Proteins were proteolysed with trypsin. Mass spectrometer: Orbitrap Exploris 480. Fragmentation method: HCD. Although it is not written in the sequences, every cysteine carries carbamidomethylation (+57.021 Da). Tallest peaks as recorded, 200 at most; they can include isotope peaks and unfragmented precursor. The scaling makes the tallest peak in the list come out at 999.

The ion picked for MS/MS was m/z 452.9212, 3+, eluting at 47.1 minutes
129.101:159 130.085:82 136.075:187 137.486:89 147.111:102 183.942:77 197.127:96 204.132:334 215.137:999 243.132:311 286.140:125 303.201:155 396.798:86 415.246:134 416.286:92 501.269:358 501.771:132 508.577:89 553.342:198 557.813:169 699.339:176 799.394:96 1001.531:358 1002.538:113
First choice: LELGDYLHLVGK
Conf.: 0.99
Elemental formula: C63H101N15O18 | Error: -2.3 ppm | Intensity explained: 85% | Bond coverage: 8 of 11
Fragment annotation:
* 147.111 = y1
* 204.132 = y2
* 303.201 = y3
* 416.286 = y4
* 553.342 = y5
* 415.246 = y7²⁺
* 1001.531 = y9
* 501.269 = y9²⁺
* 557.813 = y10²⁺
* 243.132 = b2
* 129.101 = y1-H2O
* 130.085 = y1-NH3
* 215.137 = a2
* 286.140 = int LGD
* 136.075 = imm. Y
* 501.771 = y9²⁺ isotope
* 1002.538 = y9 isotope